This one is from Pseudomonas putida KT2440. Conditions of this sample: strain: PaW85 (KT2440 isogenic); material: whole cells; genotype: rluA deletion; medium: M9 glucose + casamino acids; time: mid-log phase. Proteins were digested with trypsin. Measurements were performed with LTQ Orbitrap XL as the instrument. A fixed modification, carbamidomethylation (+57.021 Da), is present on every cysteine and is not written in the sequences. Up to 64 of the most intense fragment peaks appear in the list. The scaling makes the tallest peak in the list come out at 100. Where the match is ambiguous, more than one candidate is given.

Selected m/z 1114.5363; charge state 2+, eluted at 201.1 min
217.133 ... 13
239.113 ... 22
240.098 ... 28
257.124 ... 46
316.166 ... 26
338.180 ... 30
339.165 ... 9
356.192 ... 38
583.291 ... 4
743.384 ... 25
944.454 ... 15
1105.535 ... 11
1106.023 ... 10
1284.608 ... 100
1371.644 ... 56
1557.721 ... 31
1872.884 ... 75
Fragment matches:
239.11  b2-H2O
240.10  b2-NH3
257.12  b2
316.17  int(PFA)
338.18  b3-H2O
339.17  b3-NH3
356.19  b3
583.29  b5-NH3
743.38  y6
944.45  b8
1105.54  prec-H2O²⁺
1106.02  prec-NH3²⁺
1284.61  b11
1371.64  y12
1557.72  y13
1872.88  y16
Peptide: QQVPFAWSPGWNSPQAWNK
Estimated confidence: 90%
Mods: none | Molecular formula: C105H142N28O27 | Calculated monoisotopic mass: 2227.0599 Da | Species: Pseudomonas putida | Neutral mass: 2227.058 Da